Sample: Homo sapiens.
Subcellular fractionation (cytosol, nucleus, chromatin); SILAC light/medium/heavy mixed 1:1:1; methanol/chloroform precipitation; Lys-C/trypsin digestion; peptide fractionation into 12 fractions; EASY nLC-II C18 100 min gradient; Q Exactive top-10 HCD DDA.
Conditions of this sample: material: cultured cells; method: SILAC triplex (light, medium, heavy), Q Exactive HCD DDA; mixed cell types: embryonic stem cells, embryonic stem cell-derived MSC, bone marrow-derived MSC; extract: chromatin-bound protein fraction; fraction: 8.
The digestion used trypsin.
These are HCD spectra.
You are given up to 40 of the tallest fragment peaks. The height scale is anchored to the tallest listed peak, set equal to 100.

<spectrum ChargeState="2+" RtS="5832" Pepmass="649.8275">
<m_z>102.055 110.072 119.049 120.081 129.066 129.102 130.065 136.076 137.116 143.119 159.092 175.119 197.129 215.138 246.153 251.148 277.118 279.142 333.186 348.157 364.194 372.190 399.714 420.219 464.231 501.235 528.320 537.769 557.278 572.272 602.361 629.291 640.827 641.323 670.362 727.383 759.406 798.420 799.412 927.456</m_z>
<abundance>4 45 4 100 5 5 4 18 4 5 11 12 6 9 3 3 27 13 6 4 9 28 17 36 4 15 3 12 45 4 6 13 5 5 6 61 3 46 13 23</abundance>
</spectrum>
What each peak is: y1 +R at 175.119 | y2 +A at 246.153 | y3 +S at 333.186 | y4 +S at 420.219 | y5 +H at 557.278 | y6 +L at 670.362 | y7 +G at 727.383 | y7++ at 364.194 | y8 +A at 798.420 | y8++ at 399.714 | y9 +E at 927.456 | y9++ at 464.231 | y10++ +F at 537.769 | b3 +(pyro)-QLF at 372.190 | b4 +E at 501.235 | b5 +A at 572.272 | b6 +G at 629.291 | a2 at 197.129 | parent-H2O++ at 640.827 | AG internal at 129.066 | LH internal at 251.148 | FE internal at 277.118 | FEA internal at 348.157 | immonium E at 102.055 | immonium H at 110.072 | immonium F at 120.081
Match: (pyro)-QLFEAGLHSSAR
Estimated confidence: near certain
Mods: cyclisation to pyroglutamate on the N-terminus; Molecular formula: C57H87N17O18; Monoisotopic mass: 1297.6415 Da; Precursor mass error: -0.8 ppm; Intensity explained: 84%; Cleavages seen: 10 of 11; Precursor neutral mass: 1297.640 Da; Order not fixed by the main ion series: Q1-L2